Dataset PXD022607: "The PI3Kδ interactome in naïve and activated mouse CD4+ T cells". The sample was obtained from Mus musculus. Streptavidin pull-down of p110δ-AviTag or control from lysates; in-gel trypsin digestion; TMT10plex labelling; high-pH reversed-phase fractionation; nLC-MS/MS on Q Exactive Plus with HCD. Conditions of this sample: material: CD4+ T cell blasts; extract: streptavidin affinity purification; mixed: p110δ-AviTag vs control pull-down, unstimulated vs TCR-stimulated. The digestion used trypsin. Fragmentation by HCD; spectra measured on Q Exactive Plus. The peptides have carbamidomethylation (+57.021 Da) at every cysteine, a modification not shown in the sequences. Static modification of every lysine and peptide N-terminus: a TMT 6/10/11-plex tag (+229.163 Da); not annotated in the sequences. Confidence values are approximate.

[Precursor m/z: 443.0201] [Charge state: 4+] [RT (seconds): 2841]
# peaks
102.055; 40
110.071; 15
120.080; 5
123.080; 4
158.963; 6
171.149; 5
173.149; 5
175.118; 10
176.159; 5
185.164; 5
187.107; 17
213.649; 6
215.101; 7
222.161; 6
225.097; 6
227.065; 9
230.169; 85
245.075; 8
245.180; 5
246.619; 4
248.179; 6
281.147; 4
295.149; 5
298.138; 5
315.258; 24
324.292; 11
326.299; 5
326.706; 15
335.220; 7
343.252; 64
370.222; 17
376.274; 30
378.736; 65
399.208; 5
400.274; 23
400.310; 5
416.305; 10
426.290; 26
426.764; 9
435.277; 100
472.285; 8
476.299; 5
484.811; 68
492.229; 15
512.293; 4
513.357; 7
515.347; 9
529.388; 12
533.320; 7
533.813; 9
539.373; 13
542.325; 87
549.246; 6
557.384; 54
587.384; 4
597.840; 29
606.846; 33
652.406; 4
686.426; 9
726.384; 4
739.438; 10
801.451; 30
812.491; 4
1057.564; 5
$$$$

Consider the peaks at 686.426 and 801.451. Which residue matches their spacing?
The gap is 115.025, which matches aspartate (D), residue mass 115.027.

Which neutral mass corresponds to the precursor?
1768.051 Da, found by subtracting 1.00728 from the m/z and multiplying the difference by 4.

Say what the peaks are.
376.274 y1
335.220 y3^2+
378.736 y4^2+
435.277 y5^2+
484.811 y6^2+
542.325 y7^2+
606.846 y8^2+
343.252 b1
557.384 b3
686.426 b4
801.451 b5
515.347 y2-NH3
652.406 y3-NH3
326.706 y3-NH3^2+
739.438 y4-NH3
370.222 y4-NH3^2+
426.764 y5-NH3^2+
476.299 y6-NH3^2+
533.320 y7-H2O^2+
533.813 y7-NH3^2+
597.840 y8-H2O^2+
426.290 b2-H2O
539.373 b3-H2O
315.258 a1
416.305 a2
529.388 a3
187.107 internal-DV-CO
215.101 internal-DV
225.097 internal-SH
227.065 internal-ED-H2O
245.075 internal-ED
102.055 Imm-E
110.071 Imm-H
230.169 cleaved tag

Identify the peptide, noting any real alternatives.
1. ITLEDVISHRK (prob. 99%)

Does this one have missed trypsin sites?
1, namely after R10.